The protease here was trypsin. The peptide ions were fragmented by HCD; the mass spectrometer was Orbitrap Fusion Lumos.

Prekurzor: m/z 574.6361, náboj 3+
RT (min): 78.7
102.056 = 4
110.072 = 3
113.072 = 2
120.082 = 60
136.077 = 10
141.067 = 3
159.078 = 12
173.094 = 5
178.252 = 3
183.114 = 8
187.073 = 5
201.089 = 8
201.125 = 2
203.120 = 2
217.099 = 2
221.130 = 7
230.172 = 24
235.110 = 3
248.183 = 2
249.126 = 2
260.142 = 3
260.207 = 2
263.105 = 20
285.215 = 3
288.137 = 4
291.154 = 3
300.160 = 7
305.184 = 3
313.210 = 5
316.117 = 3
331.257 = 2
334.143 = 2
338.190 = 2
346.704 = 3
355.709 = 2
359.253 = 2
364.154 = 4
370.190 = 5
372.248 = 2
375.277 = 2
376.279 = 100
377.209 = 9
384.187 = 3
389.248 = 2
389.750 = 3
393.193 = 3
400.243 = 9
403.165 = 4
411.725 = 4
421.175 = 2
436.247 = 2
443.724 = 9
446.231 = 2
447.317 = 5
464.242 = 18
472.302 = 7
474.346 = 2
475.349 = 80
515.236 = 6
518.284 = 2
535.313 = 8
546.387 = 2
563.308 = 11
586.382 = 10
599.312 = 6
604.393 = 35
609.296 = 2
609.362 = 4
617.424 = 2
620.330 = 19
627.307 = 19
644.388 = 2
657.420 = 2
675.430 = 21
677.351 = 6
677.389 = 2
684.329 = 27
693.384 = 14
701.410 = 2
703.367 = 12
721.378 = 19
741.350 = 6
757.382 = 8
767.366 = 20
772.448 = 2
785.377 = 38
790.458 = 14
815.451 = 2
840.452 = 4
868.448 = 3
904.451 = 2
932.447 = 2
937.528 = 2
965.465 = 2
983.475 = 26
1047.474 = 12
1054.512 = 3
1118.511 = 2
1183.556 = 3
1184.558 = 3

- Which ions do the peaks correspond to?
  - y1, 376.279
- y2, 475.349
- y3, 604.393
- y4, 675.430
- y5, 790.458
- y6, 937.528
- b1, 377.209
- b2, 464.242
- b3, 627.307
- b4, 684.329
- b5, 785.377
- b6, 932.447
- b7, 1047.474
- b8, 1118.511
- y1-NH3, 359.253
- y3-H2O, 586.382
- y4-H2O, 657.420
- y5-H2O, 772.448
- b2-CH4SO, 400.243
- b2-H2O, 446.231
- b3-CH4SO, 563.308
- b3-H2O, 609.296
- b4-CH4SO, 620.330
- b5-CH4SO, 721.378
- b5-H2O, 767.366
- b6-CH4SO, 868.448
- b7-CH4SO, 983.475
- b8-CH4SO, 1054.512
- b9-CH4SO, 1183.556
- a2, 436.247
- a3, 599.312
- a5, 757.382
- a6, 904.451
- int. GT-H2O, 141.067
- int. GT, 159.078
- int. AE-CO, 173.094
- int. DA, 187.073
- int. AE, 201.089
- int. TF-CO, 221.130
- int. FD-CO, 235.110
- int. TF, 249.126
- int. FD, 263.105
- int. AEV, 300.160
- int. DAE, 316.117
- int. FDA, 334.143
- int. TFD, 364.154
- int. GTFD, 421.175
- E immonium, 102.056
- F immonium, 120.082
- Y immonium, 136.077
- whole tag, 230.172
- b9-CH4SO M+1, 1184.558

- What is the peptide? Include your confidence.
  (tmt)-M(ox)SYGTFDAEVK(tmt)
Est. probability: 0.99
Alternative assignments: none

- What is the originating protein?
  Cytochrome bd ubiquinol oxidase subunit I (Dhaf_1310, B8G248), residues 291 to 301.